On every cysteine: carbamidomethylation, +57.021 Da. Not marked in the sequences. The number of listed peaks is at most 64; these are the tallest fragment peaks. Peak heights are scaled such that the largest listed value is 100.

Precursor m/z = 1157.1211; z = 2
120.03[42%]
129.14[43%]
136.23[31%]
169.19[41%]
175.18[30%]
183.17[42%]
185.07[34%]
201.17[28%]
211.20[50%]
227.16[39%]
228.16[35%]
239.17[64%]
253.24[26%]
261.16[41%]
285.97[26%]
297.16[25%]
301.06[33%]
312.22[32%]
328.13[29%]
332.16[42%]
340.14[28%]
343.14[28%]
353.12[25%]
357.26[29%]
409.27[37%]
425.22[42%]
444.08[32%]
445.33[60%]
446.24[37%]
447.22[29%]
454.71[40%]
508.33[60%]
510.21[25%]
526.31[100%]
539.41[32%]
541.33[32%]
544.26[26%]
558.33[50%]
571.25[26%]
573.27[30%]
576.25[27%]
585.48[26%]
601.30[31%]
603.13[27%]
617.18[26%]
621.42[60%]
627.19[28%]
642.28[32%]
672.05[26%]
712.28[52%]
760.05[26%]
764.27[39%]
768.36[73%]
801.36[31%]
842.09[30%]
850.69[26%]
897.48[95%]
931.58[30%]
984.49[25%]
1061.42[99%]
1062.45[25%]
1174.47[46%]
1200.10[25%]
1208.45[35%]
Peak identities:
y3 +GGK: 261.16
y4 +A: 332.16
y5 +L: 445.33
y6 +I: 558.33
y8 +DQ: 801.36
y10 +PY: 1061.42
y11 +L: 1174.47
b2 +[+26.0157]-VL: 239.17
b3 +W: 425.22
b4 +T: 526.31
b6 +LE: 768.36
b7 +E: 897.48
y1-H2O: 129.14
b4-H2O: 508.33
b5-H2O: 621.42
a2: 211.20
imm Y: 136.23
y10 isotope: 1062.45
Match: [+26.0157]-VLWTLEELELPYDQILAGGK
Confidence: 90%
Modifications: an acetaldehyde adduct on the N-terminus | Precursor error: -1.2 ppm | Explained intensity: 42% | Order not shown by the fragments: V1-L2, L5-E6, L8-E9, P11-Y12, D13-Q14, G18-K20

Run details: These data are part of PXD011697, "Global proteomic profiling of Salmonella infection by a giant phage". Derived from Salmonella phage SPN3US. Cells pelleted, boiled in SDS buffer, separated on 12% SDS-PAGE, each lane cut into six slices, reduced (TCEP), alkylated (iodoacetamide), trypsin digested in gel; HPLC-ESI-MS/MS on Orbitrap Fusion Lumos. Protein digestion was performed with trypsin. For these measurements the instrument was Orbitrap Fusion Lumos. MS2 resolution: low (0.5 m/z tolerance).